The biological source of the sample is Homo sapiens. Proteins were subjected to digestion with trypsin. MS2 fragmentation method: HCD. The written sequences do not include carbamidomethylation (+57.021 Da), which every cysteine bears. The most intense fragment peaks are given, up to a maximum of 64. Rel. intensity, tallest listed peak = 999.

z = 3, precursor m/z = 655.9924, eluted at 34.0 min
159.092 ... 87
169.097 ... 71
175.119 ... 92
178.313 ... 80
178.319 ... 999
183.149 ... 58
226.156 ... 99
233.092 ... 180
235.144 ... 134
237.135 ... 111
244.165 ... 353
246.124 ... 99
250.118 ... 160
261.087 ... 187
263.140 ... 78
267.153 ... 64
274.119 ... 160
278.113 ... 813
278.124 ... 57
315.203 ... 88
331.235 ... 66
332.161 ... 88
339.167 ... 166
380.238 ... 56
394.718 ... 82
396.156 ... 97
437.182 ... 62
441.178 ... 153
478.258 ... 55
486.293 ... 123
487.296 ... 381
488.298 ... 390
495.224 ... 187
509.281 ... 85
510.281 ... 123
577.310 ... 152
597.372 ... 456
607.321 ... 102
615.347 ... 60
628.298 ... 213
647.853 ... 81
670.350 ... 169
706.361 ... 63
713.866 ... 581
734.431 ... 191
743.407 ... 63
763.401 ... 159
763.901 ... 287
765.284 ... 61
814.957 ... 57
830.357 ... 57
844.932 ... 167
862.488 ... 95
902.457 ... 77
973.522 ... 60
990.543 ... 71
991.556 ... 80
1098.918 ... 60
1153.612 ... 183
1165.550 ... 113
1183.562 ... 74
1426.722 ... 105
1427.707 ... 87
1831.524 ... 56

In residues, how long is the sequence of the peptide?
Residues: 16.

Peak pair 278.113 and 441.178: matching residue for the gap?
The spacing of 163.065 matches tyrosine (Y), whose residue mass is 163.063.

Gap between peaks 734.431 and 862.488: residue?
Between the peaks lies a gap of 128.057, matching glutamine (Q), for which the residue mass is 128.059.

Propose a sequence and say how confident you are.
YNYVSWYQQHPGKAPK
P(correct): 99%

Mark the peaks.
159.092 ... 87 imm(W)
169.097 ... 71 int. AP
175.119 ... 92 unassigned
178.313 ... 80 unassigned
178.319 ... 999 unassigned
183.149 ... 58 unassigned
226.156 ... 99 y2-H2O
233.092 ... 180 unassigned
235.144 ... 134 int. YV-CO
237.135 ... 111 unassigned
244.165 ... 353 y2
246.124 ... 99 int. SW-CO
250.118 ... 160 a2
261.087 ... 187 b2-NH3
263.140 ... 78 int. YV
267.153 ... 64 unassigned
274.119 ... 160 int. SW
278.113 ... 813 b2
278.124 ... 57 unassigned
315.203 ... 88 y3
331.235 ... 66 unassigned
332.161 ... 88 unassigned
339.167 ... 166 unassigned
380.238 ... 56 unassigned
394.718 ... 82 unassigned
396.156 ... 97 unassigned
437.182 ... 62 int. SWY
441.178 ... 153 b3
478.258 ... 55 unassigned
486.293 ... 123 unassigned
487.296 ... 381 unassigned
488.298 ... 390 unassigned
495.224 ... 187 unassigned
509.281 ... 85 unassigned
510.281 ... 123 unassigned
577.310 ... 152 y10(2+)
597.372 ... 456 y6
607.321 ... 102 unassigned
615.347 ... 60 unassigned
628.298 ... 213 unassigned
647.853 ... 81 unassigned
670.350 ... 169 y11(2+)
706.361 ... 63 unassigned
713.866 ... 581 y12(2+)
734.431 ... 191 y7
743.407 ... 63 unassigned
763.401 ... 159 y13(2+)
763.901 ... 287 y13(2+) 13C
765.284 ... 61 unassigned
814.957 ... 57 unassigned
830.357 ... 57 unassigned
844.932 ... 167 y14(2+)
862.488 ... 95 y8
902.457 ... 77 unassigned
973.522 ... 60 y9-NH3
990.543 ... 71 y9
991.556 ... 80 unassigned
1098.918 ... 60 unassigned
1153.612 ... 183 y10
1165.550 ... 113 unassigned
1183.562 ... 74 unassigned
1426.722 ... 105 y12
1427.707 ... 87 unassigned
1831.524 ... 56 unassigned

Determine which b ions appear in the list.
b2 and b3.

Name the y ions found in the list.
y2, y3, y6, y7, y8, y9, y10, y11, y12, y13 and y14.